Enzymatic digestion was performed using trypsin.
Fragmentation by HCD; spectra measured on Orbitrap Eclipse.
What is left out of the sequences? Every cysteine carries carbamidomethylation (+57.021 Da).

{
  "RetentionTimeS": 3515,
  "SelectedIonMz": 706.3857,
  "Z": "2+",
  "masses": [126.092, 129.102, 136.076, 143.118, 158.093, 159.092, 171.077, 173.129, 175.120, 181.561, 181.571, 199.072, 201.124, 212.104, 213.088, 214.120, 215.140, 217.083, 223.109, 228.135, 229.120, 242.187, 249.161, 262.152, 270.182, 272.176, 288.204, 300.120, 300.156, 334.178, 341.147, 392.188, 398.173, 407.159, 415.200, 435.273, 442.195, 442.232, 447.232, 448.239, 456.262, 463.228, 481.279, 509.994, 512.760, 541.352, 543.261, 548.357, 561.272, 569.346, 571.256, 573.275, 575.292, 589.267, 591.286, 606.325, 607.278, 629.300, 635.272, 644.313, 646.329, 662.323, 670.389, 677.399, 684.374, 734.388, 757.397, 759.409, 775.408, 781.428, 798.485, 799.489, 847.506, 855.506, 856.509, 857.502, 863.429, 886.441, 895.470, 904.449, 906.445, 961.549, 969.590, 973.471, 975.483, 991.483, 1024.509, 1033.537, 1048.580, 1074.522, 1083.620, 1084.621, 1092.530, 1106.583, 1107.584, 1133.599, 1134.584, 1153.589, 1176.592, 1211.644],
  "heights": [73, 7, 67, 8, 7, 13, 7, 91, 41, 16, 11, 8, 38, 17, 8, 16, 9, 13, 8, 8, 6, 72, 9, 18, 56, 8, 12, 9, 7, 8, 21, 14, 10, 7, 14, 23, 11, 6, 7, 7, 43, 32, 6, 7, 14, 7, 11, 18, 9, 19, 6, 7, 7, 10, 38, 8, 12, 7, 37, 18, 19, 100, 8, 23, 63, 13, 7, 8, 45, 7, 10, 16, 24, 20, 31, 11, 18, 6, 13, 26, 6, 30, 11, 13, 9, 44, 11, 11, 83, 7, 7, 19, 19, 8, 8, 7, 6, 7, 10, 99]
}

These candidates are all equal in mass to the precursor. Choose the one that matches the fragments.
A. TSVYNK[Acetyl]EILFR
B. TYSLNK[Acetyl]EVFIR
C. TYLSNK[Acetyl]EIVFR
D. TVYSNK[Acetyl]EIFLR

It is D, TVYSNK[Acetyl]EIFLR. b and y ions matched to peaks: 7 for A, 3 for B, 1 for C and 12 for D.

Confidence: very strong, 99%
Identified fragments: 175.120 is y1, 288.204 is y2, 435.273 is y3, 548.357 is y4, 677.399 is y5, 847.506 is y6, 961.549 is y7, 481.279 is y7(2+), 1048.580 is y8, 1211.644 is y9, 606.325 is y9(2+), 201.124 is b2, 158.093 is y1-NH3, 173.129 is a2, 126.092 is imm(K(ac)-NH3), 136.076 is imm(Y), 143.118 is imm(K(ac))